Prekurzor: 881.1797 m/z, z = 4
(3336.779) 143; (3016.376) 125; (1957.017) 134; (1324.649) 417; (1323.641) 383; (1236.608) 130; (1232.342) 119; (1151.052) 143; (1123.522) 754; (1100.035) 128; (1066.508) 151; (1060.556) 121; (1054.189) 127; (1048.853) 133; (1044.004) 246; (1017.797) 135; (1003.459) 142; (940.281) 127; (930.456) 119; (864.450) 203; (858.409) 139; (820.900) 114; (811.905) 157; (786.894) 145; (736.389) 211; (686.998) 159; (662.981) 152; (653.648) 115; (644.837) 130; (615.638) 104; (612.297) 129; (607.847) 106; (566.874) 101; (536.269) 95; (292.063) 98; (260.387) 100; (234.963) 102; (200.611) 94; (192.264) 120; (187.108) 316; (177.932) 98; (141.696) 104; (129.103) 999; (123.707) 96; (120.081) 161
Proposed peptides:
* DVKFFENRAN[+0.9840]GQSKGFC[+57.0215]VISLGSDQSIRMVM (0.65)
* DVKFFEN[+0.9840]RANGQSKGFC[+57.0215]VISLGSDQSIRMVM (0.10)
* DVKFFENRANGQ[+0.9840]SKGFC[+57.0215]VISLGSDQSIRMVM (0.10)
* none of these (0.15)
The fragments leave the site open.
From protein: Cleavage and polyadenylation specificity factor subunit 6 (LOC113500207, A0A7E5W943)
What each peak is, assuming the first: 536.269 y4, 736.389 y6, 864.450 y7, 1066.508 y9, 1123.522 y10, 1236.608 y11, 1323.641 y12, 811.905 b14 2+, 662.981 b17 3+, 1100.035 b19 2+, 187.108 a2, 120.081 F immonium, 1324.649 y12 13C

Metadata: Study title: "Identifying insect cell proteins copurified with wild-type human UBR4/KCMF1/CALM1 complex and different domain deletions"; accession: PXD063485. The sample was obtained from Trichoplusia ni. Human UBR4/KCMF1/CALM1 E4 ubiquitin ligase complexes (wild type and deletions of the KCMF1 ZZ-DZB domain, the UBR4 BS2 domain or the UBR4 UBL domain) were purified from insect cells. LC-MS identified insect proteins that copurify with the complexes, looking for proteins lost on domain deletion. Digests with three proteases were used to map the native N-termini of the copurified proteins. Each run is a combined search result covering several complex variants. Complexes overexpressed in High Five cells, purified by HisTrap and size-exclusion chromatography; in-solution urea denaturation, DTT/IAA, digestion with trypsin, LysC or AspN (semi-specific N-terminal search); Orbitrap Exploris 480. Sample conditions: strain: High Five cells; material: purified recombinant human UBR4/KCMF1/CALM1 complex with copurified insect proteins; extract: HisTrap affinity and size-exclusion purification. Proteolysis was carried out with Asp-N. Data were collected with HCD fragmentation on Orbitrap Exploris 480.